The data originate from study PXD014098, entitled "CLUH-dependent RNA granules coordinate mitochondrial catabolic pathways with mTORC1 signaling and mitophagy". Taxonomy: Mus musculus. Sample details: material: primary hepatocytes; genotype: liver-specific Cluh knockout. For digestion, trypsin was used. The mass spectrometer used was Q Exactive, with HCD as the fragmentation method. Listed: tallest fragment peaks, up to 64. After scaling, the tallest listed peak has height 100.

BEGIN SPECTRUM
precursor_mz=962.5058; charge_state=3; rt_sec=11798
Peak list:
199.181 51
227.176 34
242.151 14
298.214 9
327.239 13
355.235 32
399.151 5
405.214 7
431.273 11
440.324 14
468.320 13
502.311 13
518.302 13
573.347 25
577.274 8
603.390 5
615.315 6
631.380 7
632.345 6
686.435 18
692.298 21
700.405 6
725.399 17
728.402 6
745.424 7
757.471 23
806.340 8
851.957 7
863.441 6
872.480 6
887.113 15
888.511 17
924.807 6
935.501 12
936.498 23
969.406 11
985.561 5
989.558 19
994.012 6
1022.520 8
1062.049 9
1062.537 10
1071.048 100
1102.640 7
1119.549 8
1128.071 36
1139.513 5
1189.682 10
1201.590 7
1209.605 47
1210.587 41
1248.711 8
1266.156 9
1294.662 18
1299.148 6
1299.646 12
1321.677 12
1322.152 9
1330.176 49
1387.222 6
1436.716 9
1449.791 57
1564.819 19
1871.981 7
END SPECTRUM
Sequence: ILAGLYNPGDGHIDPYSLTMALAAGARK
Posterior probability: 99%
Chemical formula: C129H205N35O38S; Mass error: +1.7 ppm; Matched intensity: 81%; Protein: Dimethylglycine dehydrogenase, mitochondrial (Dmgdh, Q9DBT9); Position in protein: 174-201; Protein's organism: Mus musculus; Order taken from the database: G11-I13, P15-Y16, G25-K28
Peak labels:
a2+: 199.181
b2+: 227.176
int. LAG: 242.151
b3+: 298.214
a4+: 327.239
b4+: 355.235
int. AGLY: 405.214
y4+: 431.273
a5+: 440.324
b5+: 468.320
y5+: 502.311
y6+: 573.347
int. PGDGHI: 577.274
a6+: 603.390
b6+: 631.380
y7+: 686.435
y14++: 725.399
b7-NH3+: 728.402
b7+: 745.424
y8+: 757.471
y25+++: 863.441
y26+++: 887.113
y9+: 888.511
y27+++: 924.807
y18++: 936.498
y10+: 989.558
y19++: 994.012
y20++: 1022.520
y21-H2O++: 1062.049
y21-NH3++: 1062.537
y21++: 1071.048
y11+: 1102.640
y22-NH3++: 1119.549
y22++: 1128.071
y12+: 1189.682
y23++: 1209.605
y24++: 1266.156
y25++: 1294.662
b13+: 1321.677
y26++: 1330.176
b14+: 1436.716
y14+: 1449.791
y15+: 1564.819
y18+: 1871.981